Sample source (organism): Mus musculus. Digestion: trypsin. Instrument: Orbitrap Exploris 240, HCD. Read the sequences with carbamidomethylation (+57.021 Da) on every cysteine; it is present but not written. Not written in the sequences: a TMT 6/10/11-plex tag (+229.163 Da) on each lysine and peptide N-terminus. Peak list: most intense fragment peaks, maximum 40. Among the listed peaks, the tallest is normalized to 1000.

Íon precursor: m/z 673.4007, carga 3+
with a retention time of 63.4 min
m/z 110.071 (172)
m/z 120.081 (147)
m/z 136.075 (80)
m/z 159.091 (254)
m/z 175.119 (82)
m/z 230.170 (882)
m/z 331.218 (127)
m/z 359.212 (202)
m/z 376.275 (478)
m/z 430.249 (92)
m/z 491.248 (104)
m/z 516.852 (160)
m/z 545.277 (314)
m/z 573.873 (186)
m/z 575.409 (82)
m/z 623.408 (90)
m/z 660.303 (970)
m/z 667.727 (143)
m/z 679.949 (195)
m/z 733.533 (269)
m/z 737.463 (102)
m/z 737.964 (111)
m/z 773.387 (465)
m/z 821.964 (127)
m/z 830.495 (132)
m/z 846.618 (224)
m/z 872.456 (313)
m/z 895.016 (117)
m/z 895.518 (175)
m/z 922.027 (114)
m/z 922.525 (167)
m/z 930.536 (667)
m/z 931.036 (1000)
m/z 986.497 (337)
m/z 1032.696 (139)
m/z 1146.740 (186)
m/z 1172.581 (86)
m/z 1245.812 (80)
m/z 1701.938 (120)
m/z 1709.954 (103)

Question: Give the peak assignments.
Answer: y1 376.275 | y2 733.533 | y3 846.618 | y4 1032.696 | y4 2+ 516.852 | y5 1146.740 | y5 2+ 573.873 | y6 1245.812 | y6 2+ 623.408 | y7 2+ 679.949 | y8 2+ 737.463 | y10 2+ 830.495 | b1 359.212 | b2 430.249 | b3 545.277 | b4 660.303 | b5 773.387 | b6 872.456 | b7 986.497 | b8 1172.581 | b10 2+ 821.964 | a1 331.218 | prec-NH3 3+ 667.727 | imm. W 159.091 | cleaved tag 230.170 | y8 2+ isotope 737.964

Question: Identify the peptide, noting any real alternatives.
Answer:
1. EADDIVNWLKK	0.99